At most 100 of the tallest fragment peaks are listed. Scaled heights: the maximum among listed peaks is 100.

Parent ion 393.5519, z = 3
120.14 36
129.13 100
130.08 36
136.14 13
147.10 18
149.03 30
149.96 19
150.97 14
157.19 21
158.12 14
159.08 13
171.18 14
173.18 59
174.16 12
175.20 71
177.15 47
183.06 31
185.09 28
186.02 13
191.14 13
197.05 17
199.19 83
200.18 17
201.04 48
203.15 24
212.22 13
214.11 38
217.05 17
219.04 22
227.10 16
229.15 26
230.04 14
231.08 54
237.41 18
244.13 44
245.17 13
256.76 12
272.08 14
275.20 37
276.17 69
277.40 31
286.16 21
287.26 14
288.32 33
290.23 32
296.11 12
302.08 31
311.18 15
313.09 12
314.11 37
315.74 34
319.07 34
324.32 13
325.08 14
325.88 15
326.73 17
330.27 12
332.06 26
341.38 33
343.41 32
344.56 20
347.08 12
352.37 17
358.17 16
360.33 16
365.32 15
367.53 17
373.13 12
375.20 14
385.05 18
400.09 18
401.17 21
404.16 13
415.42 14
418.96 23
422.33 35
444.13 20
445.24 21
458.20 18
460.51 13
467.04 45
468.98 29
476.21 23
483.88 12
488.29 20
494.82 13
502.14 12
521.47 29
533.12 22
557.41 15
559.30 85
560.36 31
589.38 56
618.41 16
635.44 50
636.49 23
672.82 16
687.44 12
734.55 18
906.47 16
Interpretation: [Carbamyl]-EGLSLRHPAR (30%); else LYQADWLIR with an M+1 precursor (5%)
Measured neutral mass: 1177.634 Da
Identified fragments under the best match: {"175.20": "y(1)", "173.18": "b(1)", "319.07": "y(5)++", "343.41": "y(3)", "418.96": "b(7)++ or y(7)++", "212.22": "b(2)-H2O"}

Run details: The sample under study is from Methylorubrum extorquens PA1. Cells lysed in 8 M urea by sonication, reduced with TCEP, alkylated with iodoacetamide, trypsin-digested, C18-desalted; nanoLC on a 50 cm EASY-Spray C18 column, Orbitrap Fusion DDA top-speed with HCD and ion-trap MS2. Sample conditions: strain: PA1; material: bacterial cells. The peptides result from digestion with trypsin. Note that the data were acquired on Orbitrap Fusion with HCD fragmentation. Expect fragment mass errors of up to 0.5 m/z.